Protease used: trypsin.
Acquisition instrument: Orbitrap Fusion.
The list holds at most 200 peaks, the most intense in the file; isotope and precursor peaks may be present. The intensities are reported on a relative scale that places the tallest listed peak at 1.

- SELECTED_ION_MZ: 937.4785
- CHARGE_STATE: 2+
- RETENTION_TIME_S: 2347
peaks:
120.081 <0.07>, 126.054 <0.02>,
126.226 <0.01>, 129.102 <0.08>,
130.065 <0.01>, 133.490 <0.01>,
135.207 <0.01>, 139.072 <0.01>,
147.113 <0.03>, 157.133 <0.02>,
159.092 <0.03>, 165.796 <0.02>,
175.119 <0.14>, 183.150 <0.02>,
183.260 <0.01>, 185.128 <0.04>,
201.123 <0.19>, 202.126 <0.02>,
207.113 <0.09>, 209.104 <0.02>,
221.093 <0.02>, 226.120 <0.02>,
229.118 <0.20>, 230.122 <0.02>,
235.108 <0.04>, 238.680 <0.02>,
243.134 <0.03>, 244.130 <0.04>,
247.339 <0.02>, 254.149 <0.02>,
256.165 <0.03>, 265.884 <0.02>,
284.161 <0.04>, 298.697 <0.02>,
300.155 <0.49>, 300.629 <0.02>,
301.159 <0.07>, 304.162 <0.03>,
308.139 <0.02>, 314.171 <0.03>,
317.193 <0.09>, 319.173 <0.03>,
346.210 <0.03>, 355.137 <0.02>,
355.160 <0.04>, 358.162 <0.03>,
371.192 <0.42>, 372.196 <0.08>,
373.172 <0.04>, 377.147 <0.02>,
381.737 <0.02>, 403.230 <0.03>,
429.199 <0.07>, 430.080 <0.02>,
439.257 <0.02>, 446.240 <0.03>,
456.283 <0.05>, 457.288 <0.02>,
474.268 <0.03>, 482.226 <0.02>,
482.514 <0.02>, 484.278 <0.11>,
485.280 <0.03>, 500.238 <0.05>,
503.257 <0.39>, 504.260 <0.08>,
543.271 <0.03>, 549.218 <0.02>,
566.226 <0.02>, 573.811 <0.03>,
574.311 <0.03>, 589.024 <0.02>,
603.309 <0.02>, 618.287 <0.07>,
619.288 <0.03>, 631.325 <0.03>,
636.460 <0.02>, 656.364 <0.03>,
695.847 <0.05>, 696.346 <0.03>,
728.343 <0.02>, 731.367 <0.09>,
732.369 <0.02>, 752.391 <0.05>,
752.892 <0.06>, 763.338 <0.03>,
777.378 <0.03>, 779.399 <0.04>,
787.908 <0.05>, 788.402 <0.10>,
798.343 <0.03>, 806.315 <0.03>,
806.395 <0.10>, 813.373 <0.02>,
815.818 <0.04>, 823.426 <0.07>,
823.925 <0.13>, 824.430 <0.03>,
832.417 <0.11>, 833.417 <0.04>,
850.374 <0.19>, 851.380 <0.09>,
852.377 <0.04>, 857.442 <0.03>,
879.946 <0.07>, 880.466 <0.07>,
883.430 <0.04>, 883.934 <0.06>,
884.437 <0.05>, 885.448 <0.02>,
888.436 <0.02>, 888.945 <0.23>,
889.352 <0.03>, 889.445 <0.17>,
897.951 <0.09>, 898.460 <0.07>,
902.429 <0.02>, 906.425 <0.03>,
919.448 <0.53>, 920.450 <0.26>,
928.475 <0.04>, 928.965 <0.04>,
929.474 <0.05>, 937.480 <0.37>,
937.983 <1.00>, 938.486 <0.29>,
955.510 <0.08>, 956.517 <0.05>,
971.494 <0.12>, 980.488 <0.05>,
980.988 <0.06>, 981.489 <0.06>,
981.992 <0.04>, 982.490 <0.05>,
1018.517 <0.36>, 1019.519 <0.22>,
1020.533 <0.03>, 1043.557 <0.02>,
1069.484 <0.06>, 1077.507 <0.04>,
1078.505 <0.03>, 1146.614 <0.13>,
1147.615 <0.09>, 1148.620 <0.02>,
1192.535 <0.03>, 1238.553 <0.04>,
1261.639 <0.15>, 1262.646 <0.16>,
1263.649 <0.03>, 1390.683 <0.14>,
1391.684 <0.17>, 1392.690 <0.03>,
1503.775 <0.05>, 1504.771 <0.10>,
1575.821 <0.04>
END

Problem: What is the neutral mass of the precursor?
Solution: Mass (neutral) 1872.942 Da, computed as (m/z − 1.00728) × 2.

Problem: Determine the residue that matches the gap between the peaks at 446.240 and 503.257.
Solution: gap=57.017; residue=glycine (G); residue mass=57.021

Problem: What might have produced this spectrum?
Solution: DLAALEDKVSTLDGEAAR
Est. probability: 99%

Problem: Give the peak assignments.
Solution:
y9	919.448
b3	300.155
b4	371.192
y5	503.257
p^2	937.480
y10	1018.517
y9 iso1	920.450
y10 iso1	1019.519
b2	229.118
a2	201.123
y13 iso1	1391.684
y12 iso1	1262.646
y12	1261.639
y1	175.119
y13	1390.683
y11	1146.614
y16^2 iso1	823.925
y8	832.417
b5	484.278
b16-NH3^2	806.395
y11 iso1	1147.615
y7	731.367
y3	317.193
y5 iso1	504.260
b9	955.510
b4 iso1	372.196
y16^2	823.426
b3 iso1	301.159
int. ALED	429.199
y6	618.287
y14^2 iso1	752.892
y14	1503.775
y15^2	787.908
y14^2	752.391
b9 iso1	956.517
p-NH3^2 iso1	929.474
a5	456.283
y13^2	695.847
int. DK	244.130
int. EDK	373.172
p-H2O^2	928.475
y8 iso1	833.417
int. LA	185.128
int. EDK-H2O	355.160
p-NH3^2	928.965
y12^2	631.325
y16^2 iso2	824.430
y11^2 iso1	574.311
int. LED	358.162
int. ALE	314.171
int. LAA	256.165
y4	446.240
y6 iso1	619.288
y13 iso2	1392.690
b5 iso1	485.280
int. LE	243.134
y11^2	573.811
y13^2 iso1	696.346
y12 iso2	1263.649
y7 iso1	732.369
y11 iso2	1148.620
y9-NH3	902.429
b7	728.343
b2 iso1	230.122
a5 iso1	457.288
a2 iso1	202.126
int. LA-CO	157.133

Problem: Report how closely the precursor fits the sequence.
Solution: The calculated m/z is 937.4787, so the error is -0.2 ppm.